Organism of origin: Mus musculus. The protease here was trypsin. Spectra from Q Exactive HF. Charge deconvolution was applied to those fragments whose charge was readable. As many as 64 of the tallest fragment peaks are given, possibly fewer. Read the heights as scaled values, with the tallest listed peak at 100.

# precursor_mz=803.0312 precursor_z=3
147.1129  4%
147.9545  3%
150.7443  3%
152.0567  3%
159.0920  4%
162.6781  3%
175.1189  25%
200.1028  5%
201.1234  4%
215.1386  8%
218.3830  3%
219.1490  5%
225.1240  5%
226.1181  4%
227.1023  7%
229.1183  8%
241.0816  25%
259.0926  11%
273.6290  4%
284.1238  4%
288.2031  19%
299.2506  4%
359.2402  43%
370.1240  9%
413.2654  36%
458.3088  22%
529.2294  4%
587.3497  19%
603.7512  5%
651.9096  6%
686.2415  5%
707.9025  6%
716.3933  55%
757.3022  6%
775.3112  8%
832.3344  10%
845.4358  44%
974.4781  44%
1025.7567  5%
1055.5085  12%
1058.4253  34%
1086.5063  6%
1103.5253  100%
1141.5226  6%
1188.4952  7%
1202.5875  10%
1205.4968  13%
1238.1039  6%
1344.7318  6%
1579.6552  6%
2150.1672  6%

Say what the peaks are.
m/z 175.1189: y1
m/z 201.1234: int(VE-CO)
m/z 215.1386: a2
m/z 225.1240: b2-H2O
m/z 227.1023: int(PE)
m/z 229.1183: int(VE)
m/z 241.0816: int(EE-H2O)
m/z 259.0926: int(EE)
m/z 284.1238: int(EGP)
m/z 288.2031: y2
m/z 359.2402: y3
m/z 458.3088: y4
m/z 587.3497: y5
m/z 716.3933: y6
m/z 757.3022: b8-H2O
m/z 775.3112: b8
m/z 832.3344: b9
m/z 845.4358: y7
m/z 974.4781: y8
m/z 1058.4253: b11
m/z 1103.5253: y9
m/z 1202.5875: y10
m/z 1205.4968: b12

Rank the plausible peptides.
ELGDSSGEGPEFVEEEEEVALR, confident

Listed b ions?
b8, b9, b11 and b12.